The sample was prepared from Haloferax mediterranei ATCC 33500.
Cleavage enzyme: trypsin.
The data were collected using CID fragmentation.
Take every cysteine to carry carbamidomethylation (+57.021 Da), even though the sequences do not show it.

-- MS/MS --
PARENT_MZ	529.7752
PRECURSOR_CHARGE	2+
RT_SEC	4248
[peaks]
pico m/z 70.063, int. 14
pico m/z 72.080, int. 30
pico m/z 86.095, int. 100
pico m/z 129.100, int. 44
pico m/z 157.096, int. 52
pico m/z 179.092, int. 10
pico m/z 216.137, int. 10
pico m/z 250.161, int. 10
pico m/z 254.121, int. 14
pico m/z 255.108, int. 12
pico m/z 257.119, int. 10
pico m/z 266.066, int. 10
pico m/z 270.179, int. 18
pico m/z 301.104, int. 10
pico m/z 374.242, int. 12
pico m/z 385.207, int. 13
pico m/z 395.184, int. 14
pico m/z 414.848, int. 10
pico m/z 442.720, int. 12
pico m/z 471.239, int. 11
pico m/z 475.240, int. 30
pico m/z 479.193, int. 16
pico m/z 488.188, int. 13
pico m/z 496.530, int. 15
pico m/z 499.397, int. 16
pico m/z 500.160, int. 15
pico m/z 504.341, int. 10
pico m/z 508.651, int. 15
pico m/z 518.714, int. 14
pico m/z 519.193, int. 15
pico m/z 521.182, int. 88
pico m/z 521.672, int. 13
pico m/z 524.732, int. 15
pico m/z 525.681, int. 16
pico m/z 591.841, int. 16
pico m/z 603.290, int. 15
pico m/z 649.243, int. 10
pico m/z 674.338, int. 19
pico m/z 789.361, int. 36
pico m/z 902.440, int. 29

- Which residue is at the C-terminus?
  Arginine, i.e. R.

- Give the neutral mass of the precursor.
  M = (m/z − 1.00728) × 2 = 1057.536 Da.

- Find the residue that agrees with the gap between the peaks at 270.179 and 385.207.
  Difference 115.028, in line with aspartate (D) (residue mass 115.027).

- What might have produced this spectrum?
  [+43.0058]-IIDAQGWGR, 85%; else none of these, 15%

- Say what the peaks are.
  475.240  y4
603.290  y5
674.338  y6
789.361  y7
395.184  y7++
902.440  y8
157.096  b1
270.179  b2
385.207  b3
442.720  y8-H2O++
129.100  a1
86.095  immonium L/I

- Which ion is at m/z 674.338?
  m/z 674.338, ion y6, the last 6 residues (AQGWGR), charge 1+.